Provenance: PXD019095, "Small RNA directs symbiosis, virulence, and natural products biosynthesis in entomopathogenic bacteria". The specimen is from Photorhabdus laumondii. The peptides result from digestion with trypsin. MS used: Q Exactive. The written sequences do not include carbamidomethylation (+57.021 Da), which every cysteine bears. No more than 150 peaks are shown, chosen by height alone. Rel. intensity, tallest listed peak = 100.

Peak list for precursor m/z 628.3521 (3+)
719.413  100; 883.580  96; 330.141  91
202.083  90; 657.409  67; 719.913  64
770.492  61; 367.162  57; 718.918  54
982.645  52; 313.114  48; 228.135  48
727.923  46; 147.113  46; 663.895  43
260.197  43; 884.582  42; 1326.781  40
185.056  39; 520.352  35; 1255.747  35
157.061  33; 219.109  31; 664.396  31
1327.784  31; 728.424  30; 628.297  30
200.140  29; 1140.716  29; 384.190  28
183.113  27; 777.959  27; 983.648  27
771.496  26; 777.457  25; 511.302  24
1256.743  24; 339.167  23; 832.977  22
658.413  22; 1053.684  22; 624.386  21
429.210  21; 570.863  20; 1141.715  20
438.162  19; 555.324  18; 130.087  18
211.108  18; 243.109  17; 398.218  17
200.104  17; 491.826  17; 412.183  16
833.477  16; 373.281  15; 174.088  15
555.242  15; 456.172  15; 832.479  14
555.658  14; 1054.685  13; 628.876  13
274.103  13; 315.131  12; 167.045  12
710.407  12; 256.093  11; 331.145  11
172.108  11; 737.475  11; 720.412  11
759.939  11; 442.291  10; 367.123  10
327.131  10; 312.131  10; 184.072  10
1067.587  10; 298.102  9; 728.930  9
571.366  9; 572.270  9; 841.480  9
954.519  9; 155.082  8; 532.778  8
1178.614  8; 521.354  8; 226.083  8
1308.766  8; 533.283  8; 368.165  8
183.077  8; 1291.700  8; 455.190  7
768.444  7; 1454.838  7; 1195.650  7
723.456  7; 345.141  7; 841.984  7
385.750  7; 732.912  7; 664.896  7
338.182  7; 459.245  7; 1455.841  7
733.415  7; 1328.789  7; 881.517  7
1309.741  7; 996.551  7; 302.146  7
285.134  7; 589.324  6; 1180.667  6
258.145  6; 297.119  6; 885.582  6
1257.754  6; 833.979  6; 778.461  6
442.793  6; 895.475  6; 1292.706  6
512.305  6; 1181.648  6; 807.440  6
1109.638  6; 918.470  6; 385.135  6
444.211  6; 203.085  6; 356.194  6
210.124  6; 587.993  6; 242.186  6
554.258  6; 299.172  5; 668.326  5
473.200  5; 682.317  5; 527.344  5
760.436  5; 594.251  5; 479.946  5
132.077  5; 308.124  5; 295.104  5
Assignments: 147.113 [y1 +K], 260.197 [y2 +L], 373.281 [y3 +I], 520.352 [y4 +F], 657.409 [y5 +H], 770.492 [y6 +L], 385.750 [y6 2+], 883.580 [y7 +L], 442.291 [y7 2+], 982.645 [y8 +V], 491.826 [y8 2+], 1053.684 [y9 +A], 527.344 [y9 2+], 1140.716 [y10 +S], 570.863 [y10 2+], 1255.747 [y11 +D], 1326.781 [y12 +A], 663.895 [y12 2+], 1454.838 [y13 +Q], 727.923 [y13 2+], 777.457 [y14 2+ +V], 841.480 [y15 2+ +Q], 202.083 [b2 +SN], 330.141 [b3 +Q], 429.210 [b4 +V], 130.087 [y1-NH3], 242.186 [y2-H2O], 1308.766 [y12-H2O], 1309.741 [y12-NH3], 718.918 [y13-H2O 2+], 719.413 [y13-NH3 2+], 832.479 [y15-H2O 2+], 832.977 [y15-NH3 2+], 184.072 [b2-H2O], 185.056 [b2-NH3], 312.131 [b3-H2O], 313.114 [b3-NH3], 412.183 [b4-NH3], 174.088 [a2], 302.146 [a3], 172.108 [int QA-CO], 200.104 [int QA], 200.140 [int QV-CO], 228.135 [int QV], 243.109 [int NQ], 256.093 [int ADS-H2O], 258.145 [int SAV], 274.103 [int ADS], 285.134 [int HF], 299.172 [int VQA], 315.131 [int QAD], 345.141 [int ADSA], 356.194 [int QVQ], 398.218 [int LHF], 511.302 [int LLHF], 203.085 [b2 isotope], 331.145 [b3 isotope], 442.793 [y7 2+ isotope], 512.305 [int LLHF isotope], 521.354 [y4 isotope], 571.366 [y10 2+ isotope], 658.413 [y5 isotope], 664.396 [y12 2+ isotope], 664.896 [y12 2+ 2nd isotope], 719.913 [y13-NH3 2+ isotope], 720.412 [y13-NH3 2+ 2nd isotope], 728.424 [y13 2+ isotope], 728.930 [y13 2+ 2nd isotope], 771.496 [y6 isotope], 777.959 [y14 2+ isotope], 778.461 [y14 2+ 2nd isotope], 833.477 [y15-NH3 2+ isotope], 833.979 [y15-NH3 2+ 2nd isotope], 841.984 [y15 2+ isotope], 884.582 [y7 isotope], 885.582 [y7 2nd isotope], 983.648 [y8 isotope], 1054.685 [y9 isotope], 1141.715 [y10 isotope], 1256.743 [y11 isotope], 1257.754 [y11 2nd isotope], 1327.784 [y12 isotope], 1328.789 [y12 2nd isotope], 1455.841 [y13 isotope]
Match: SNQVQADSAVLLHFILK
Confidence: 0.99
Elemental formula: C85H139N23O25
Precursor error: +1.7 ppm
Bonds covered: 15 of 16
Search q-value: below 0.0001
Organism: Photorhabdus laumondii
Precursor neutral mass: 1882.034 Da
Residues whose order the peaks leave open: S1-N2